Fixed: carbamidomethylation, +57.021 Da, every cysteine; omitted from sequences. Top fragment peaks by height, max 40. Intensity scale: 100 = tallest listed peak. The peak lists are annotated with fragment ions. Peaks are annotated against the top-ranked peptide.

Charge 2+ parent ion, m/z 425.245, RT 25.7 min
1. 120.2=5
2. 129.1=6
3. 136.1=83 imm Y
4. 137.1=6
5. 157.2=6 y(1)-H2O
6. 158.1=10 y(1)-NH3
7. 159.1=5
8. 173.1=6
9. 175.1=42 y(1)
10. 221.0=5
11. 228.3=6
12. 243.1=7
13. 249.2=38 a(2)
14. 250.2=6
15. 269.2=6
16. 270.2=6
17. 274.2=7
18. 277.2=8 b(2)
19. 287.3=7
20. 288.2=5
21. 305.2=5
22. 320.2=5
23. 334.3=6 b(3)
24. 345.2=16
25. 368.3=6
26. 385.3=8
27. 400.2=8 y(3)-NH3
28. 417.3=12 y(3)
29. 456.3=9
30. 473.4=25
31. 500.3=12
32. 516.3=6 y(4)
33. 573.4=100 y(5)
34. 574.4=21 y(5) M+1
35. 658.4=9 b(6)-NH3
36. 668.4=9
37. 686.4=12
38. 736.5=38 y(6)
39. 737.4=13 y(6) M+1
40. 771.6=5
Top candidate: LYGVLER
Match probability: 0.98
Elemental formula: C39H64N10O11
Calculated mass: 848.4756 Da
Explained intensity: 67%
Cleavages seen: 5 of 6
Precursor neutral mass: 848.475 Da

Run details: organism=Buchnera aphidicola str. APS (Acyrthosiphon pisum). Experimental condition: strain: APS (symbiont of Acyrthosiphon pisum); material: Buchnera cells isolated from pea aphids; host: Acyrthosiphon pisum line LSR1, 4th instar. The proteins underwent trypsin digestion. The spectra were recorded on Orbitrap Fusion. MS2 resolution: low (0.5 m/z tolerance).